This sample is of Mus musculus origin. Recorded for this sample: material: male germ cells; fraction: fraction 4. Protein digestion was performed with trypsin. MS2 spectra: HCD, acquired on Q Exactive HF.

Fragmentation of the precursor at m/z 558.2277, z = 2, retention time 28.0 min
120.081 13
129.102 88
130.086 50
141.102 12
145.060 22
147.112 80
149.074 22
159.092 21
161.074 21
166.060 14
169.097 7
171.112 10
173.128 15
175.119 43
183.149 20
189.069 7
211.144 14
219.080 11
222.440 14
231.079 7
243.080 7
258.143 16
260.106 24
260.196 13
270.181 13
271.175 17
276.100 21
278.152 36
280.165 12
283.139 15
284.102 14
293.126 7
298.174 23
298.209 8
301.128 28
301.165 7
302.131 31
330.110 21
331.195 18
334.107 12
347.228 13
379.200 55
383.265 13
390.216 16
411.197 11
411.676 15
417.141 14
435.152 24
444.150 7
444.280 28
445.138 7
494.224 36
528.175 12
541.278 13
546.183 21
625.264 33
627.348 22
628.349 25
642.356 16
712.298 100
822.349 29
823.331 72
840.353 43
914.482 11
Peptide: SGMQSMDTMK - confident, 99%
Modifications: none
Elemental formula: C42H74N12O17S3
Calculated mass: 1114.4457 Da
Error: -4.3 ppm
Share of listed intensity explained: 53%
Cleavages seen: 8 of 9
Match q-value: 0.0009
Source protein: N-acetylneuraminate-9-phosphate synthase (Nans, Q99J77)
Position in protein: 157-166
Organism: Mus musculus
Neutral mass: 1114.441 Da
Order not shown by the fragments: S1-G2
Fragment matches:
120.081 13 ?
129.102 88 y1-H2O
130.086 50 y1-NH3
141.102 12 ?
145.060 22 b2
147.112 80 y1
149.074 22 ?
159.092 21 ?
161.074 21 int. GM-CO
166.060 14 ?
169.097 7 ?
171.112 10 ?
173.128 15 ?
175.119 43 ?
183.149 20 ?
189.069 7 int. GM
211.144 14 ?
219.080 11 int. SM
222.440 14 ?
231.079 7 ?
243.080 7 ?
258.143 16 ?
260.106 24 int. MQ
260.196 13 ?
270.181 13 ?
271.175 17 ?
276.100 21 b3
278.152 36 y2
280.165 12 ?
283.139 15 ?
284.102 14 ?
293.126 7 ?
298.174 23 ?
298.209 8 ?
301.128 28 ?
301.165 7 ?
302.131 31 ?
330.110 21 ?
331.195 18 ?
334.107 12 int. SMD
347.228 13 ?
379.200 55 y3
383.265 13 ?
390.216 16 ?
411.197 11 ?
411.676 15 y7-H2O++
417.141 14 ?
435.152 24 int. SMDT
444.150 7 ?
444.280 28 ?
445.138 7 ?
494.224 36 y4
528.175 12 ?
541.278 13 ?
546.183 21 ?
625.264 33 y5
627.348 22 ?
628.349 25 ?
642.356 16 ?
712.298 100 y6
822.349 29 y7-H2O
823.331 72 y7-NH3
840.353 43 y7
914.482 11 ?